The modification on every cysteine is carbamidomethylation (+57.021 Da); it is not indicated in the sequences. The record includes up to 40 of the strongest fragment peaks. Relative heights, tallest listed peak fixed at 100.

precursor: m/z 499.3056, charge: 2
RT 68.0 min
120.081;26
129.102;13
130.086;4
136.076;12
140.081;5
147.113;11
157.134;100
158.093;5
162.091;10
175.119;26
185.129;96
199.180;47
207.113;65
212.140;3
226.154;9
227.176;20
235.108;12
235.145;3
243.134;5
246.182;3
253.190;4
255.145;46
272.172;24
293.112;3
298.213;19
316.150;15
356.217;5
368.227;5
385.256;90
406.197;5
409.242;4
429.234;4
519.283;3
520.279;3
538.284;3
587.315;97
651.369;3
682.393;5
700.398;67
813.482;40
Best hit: ALLISDLPR [confident, 99%]
Bonds covered: 6 of 8; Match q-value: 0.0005; Protein match: Response regulatory domain-containing protein (TDE_1088, Q73NR4); Location: 3-11; Residues whose order the peaks leave open: A1-L2, S5-D6
Ion assignments:
157.134  a2
587.315  y5
185.129  b2
385.256  y3
700.398  y6
199.180  int. LL-CO
255.145  y2-NH3
813.482  y7
175.119  y1
272.172  y2
227.176  int. LL
298.213  b3
316.150  int. ISD
682.393  y6-H2O
158.093  y1-NH3
368.227  y3-NH3
429.234  int. LISD

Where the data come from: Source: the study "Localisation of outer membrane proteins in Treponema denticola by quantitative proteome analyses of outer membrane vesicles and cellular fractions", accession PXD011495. The biological material was derived from Treponema denticola ATCC 35405. Label-free proteomics of Treponema denticola outer membrane vesicles and cellular fractions to localise outer membrane proteins and lipoproteins. Whole cell samples are compared with other fractions across replicates. Sample details: strain: ATCC 35405. The proteins underwent trypsin digestion. The data come from Q Exactive.